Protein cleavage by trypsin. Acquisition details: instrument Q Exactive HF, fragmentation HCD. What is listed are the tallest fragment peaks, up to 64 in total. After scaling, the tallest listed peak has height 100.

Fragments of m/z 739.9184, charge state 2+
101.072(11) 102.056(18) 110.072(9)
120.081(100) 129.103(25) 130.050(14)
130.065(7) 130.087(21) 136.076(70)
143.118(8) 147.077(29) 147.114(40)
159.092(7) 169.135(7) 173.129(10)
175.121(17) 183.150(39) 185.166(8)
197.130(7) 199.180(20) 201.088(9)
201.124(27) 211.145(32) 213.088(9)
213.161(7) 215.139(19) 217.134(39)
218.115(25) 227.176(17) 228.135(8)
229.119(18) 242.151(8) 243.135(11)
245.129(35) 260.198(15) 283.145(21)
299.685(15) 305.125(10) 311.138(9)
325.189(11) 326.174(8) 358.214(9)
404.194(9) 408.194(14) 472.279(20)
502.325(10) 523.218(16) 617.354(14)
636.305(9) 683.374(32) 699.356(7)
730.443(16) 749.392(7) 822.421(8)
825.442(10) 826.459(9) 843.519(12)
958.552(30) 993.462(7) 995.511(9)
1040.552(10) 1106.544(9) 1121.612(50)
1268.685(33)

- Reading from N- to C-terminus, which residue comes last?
  K, lysine.

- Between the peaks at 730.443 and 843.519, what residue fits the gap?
  gap=113.076; residue=leucine or isoleucine (L/I); residue mass=113.084

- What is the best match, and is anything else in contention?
  LPFYDLLDELIK
P(correct): 99%

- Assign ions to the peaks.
  y1 (147.114); y2 (260.198); y4 (502.325); y5 (617.354); y6 (730.443); y7 (843.519); y8 (958.552); y9 (1121.612); y10 (1268.685); y11^2+ (683.374); b2 (211.145); b3 (358.214); b5 (636.305); b6 (749.392); b9 (1106.544); y1-18 (129.103); y1-17 (130.087); a2 (183.150); internal-LL-28 (199.180); internal-DL-28 (201.124); internal-EL-28 (215.139); internal-PF-28 (217.134); internal-LL (227.176); internal-DL (229.119); internal-EL (243.135); internal-PF (245.129); internal-FY-28 (283.145); internal-FY (311.138); internal-PFY (408.194); internal-PFYD (523.218); imm. E (102.056); imm. F (120.081); imm. Y (136.076)

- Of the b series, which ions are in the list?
  b2, b3, b5, b6 and b9.